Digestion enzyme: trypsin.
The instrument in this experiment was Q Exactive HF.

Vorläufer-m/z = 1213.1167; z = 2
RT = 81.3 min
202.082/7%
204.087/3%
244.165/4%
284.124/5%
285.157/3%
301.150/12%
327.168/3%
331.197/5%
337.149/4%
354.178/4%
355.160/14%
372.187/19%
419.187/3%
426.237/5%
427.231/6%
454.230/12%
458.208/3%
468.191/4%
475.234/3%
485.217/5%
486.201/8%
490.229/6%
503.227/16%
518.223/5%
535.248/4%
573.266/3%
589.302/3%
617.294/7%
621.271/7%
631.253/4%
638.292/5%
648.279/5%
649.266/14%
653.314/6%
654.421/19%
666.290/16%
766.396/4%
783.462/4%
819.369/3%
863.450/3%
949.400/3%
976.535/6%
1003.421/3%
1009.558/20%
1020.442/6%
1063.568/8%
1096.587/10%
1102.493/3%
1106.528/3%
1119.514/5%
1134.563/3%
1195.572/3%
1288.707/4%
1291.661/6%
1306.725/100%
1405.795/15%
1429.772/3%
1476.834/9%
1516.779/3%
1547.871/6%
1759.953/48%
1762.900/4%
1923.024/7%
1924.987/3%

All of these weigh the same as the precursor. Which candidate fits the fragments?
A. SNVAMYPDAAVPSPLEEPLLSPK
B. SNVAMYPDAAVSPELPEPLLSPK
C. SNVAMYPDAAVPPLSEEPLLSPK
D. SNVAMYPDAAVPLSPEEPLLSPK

D

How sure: very strong
Explained peaks: 244.165 is y2 | 331.197 is y3 | 654.421 is y6 | 783.462 is y7 | 1009.558 is y9 | 1096.587 is y10 | 1306.725 is y12 | 1405.795 is y13 | 1476.834 is y14 | 1547.871 is y15 | 1759.953 is y17 | 1923.024 is y18 | 202.082 is b2 | 301.150 is b3 | 372.187 is b4 | 503.227 is b5 | 666.290 is b6 | 949.400 is b9 | 1020.442 is b10 | 1119.514 is b11 | 1288.707 is y12-H2O | 284.124 is b3-NH3 | 354.178 is b4-H2O | 355.160 is b4-NH3 | 485.217 is b5-H2O | 486.201 is b5-NH3 | 648.279 is b6-H2O | 649.266 is b6-NH3 | 1003.421 is b10-NH3 | 1102.493 is b11-NH3 | 475.234 is a5 | 638.292 is a6 | 285.157 is internal NVA | 454.230 is internal PDAAV | 653.314 is internal PLSPEE